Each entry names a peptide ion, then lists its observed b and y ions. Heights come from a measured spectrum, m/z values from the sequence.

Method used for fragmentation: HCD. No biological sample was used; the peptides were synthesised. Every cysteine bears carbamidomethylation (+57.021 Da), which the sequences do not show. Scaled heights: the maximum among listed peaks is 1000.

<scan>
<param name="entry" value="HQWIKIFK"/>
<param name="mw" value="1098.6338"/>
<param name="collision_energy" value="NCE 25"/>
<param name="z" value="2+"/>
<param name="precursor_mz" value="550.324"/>
<data>
  <p productMz="147.113" intensity="300" annotation="y1"/>
  <p productMz="266.125" intensity="850" annotation="b2"/>
  <p productMz="294.181" intensity="370" annotation="y2"/>
  <p productMz="407.265" intensity="70" annotation="y3"/>
  <p productMz="477.271" intensity="200" annotation="b7^2"/>
  <p productMz="481.795" intensity="370" annotation="y7^2"/>
  <p productMz="565.288" intensity="200" annotation="b4"/>
  <p productMz="648.444" intensity="90" annotation="y5"/>
  <p productMz="693.383" intensity="170" annotation="b5"/>
  <p productMz="806.467" intensity="210" annotation="b6"/>
  <p productMz="834.524" intensity="1000" annotation="y6"/>
  <p productMz="953.536" intensity="230" annotation="b7"/>
  <p productMz="962.582" intensity="560" annotation="y7"/>
</data>
</scan>

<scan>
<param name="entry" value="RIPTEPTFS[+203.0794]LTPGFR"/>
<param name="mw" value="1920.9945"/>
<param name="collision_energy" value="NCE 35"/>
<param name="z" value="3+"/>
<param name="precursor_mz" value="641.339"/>
<data>
  <p productMz="175.119" intensity="310" annotation="y1"/>
  <p productMz="270.192" intensity="220" annotation="b2"/>
  <p productMz="398.222" intensity="50" annotation="b7^2"/>
  <p productMz="468.293" intensity="80" annotation="b4"/>
  <p productMz="476.262" intensity="690" annotation="y4"/>
  <p productMz="577.309" intensity="360" annotation="y5"/>
  <p productMz="597.336" intensity="1000" annotation="b5"/>
  <p productMz="690.393" intensity="90" annotation="y6"/>
  <p productMz="795.436" intensity="190" annotation="b7"/>
  <p productMz="942.504" intensity="60" annotation="b8"/>
  <p productMz="980.505" intensity="60" annotation="y7"/>
</data>
</scan>

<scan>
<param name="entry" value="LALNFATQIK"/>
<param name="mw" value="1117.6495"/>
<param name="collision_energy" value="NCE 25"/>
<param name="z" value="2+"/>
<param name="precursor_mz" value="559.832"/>
<data>
  <p productMz="147.113" intensity="150" annotation="y1"/>
  <p productMz="185.128" intensity="860" annotation="b2"/>
  <p productMz="260.197" intensity="100" annotation="y2"/>
  <p productMz="298.213" intensity="220" annotation="b3"/>
  <p productMz="354.208" intensity="20" annotation="y6^2"/>
  <p productMz="388.255" intensity="70" annotation="y3"/>
  <p productMz="411.229" intensity="40" annotation="y7^2"/>
  <p productMz="412.255" intensity="130" annotation="b4"/>
  <p productMz="467.771" intensity="440" annotation="y8^2"/>
  <p productMz="489.303" intensity="300" annotation="y4"/>
  <p productMz="503.290" intensity="60" annotation="y9^2"/>
  <p productMz="559.324" intensity="100" annotation="b5"/>
  <p productMz="560.340" intensity="1000" annotation="y5"/>
  <p productMz="630.361" intensity="20" annotation="b6"/>
  <p productMz="707.409" intensity="670" annotation="y6"/>
  <p productMz="821.452" intensity="990" annotation="y7"/>
  <p productMz="859.467" intensity="30" annotation="b8"/>
  <p productMz="934.536" intensity="790" annotation="y8"/>
  <p productMz="972.551" intensity="30" annotation="b9"/>
  <p productMz="1005.573" intensity="280" annotation="y9"/>
</data>
</scan>

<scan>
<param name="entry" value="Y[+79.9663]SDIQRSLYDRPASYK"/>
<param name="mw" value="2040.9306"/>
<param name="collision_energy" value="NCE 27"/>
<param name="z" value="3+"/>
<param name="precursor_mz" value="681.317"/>
<data>
  <p productMz="147.113" intensity="670" annotation="y1"/>
  <p productMz="310.176" intensity="200" annotation="y2"/>
  <p productMz="331.069" intensity="290" annotation="b2"/>
  <p productMz="361.203" intensity="700" annotation="y6^2"/>
  <p productMz="397.208" intensity="70" annotation="y3"/>
  <p productMz="418.717" intensity="80" annotation="y7^2"/>
  <p productMz="422.173" intensity="60" annotation="b6^2"/>
  <p productMz="446.096" intensity="110" annotation="b3"/>
  <p productMz="465.689" intensity="50" annotation="b7^2"/>
  <p productMz="500.248" intensity="250" annotation="y8^2"/>
  <p productMz="522.232" intensity="40" annotation="b8^2"/>
  <p productMz="559.180" intensity="80" annotation="b4"/>
  <p productMz="565.298" intensity="160" annotation="y5"/>
  <p productMz="600.306" intensity="330" annotation="y10^2"/>
  <p productMz="678.357" intensity="280" annotation="y11^2"/>
  <p productMz="721.399" intensity="50" annotation="y6"/>
  <p productMz="739.327" intensity="360" annotation="b11^2"/>
  <p productMz="742.386" intensity="360" annotation="y12^2"/>
  <p productMz="798.928" intensity="520" annotation="y13^2"/>
  <p productMz="823.372" intensity="200" annotation="b13^2"/>
  <p productMz="836.426" intensity="130" annotation="y7"/>
  <p productMz="843.340" intensity="100" annotation="b6"/>
  <p productMz="856.442" intensity="320" annotation="y14^2"/>
  <p productMz="866.888" intensity="510" annotation="b14^2"/>
  <p productMz="899.958" intensity="230" annotation="y15^2"/>
  <p productMz="948.420" intensity="1000" annotation="b15^2"/>
  <p productMz="999.489" intensity="310" annotation="y8"/>
  <p productMz="1043.456" intensity="90" annotation="b8"/>
  <p productMz="1321.546" intensity="240" annotation="b10"/>
</data>
</scan>

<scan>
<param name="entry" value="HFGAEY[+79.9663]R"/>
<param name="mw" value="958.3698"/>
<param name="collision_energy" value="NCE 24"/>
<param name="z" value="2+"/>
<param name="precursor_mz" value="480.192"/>
<data>
  <p productMz="175.119" intensity="30" annotation="y1"/>
  <p productMz="285.135" intensity="570" annotation="b2"/>
  <p productMz="342.156" intensity="20" annotation="b3"/>
  <p productMz="411.663" intensity="70" annotation="y6^2"/>
  <p productMz="413.193" intensity="20" annotation="b4"/>
  <p productMz="418.149" intensity="130" annotation="y2"/>
  <p productMz="542.236" intensity="80" annotation="b5"/>
  <p productMz="547.191" intensity="30" annotation="y3"/>
  <p productMz="618.228" intensity="60" annotation="y4"/>
  <p productMz="675.250" intensity="1000" annotation="y5"/>
  <p productMz="785.265" intensity="20" annotation="b6"/>
  <p productMz="822.318" intensity="610" annotation="y6"/>
</data>
</scan>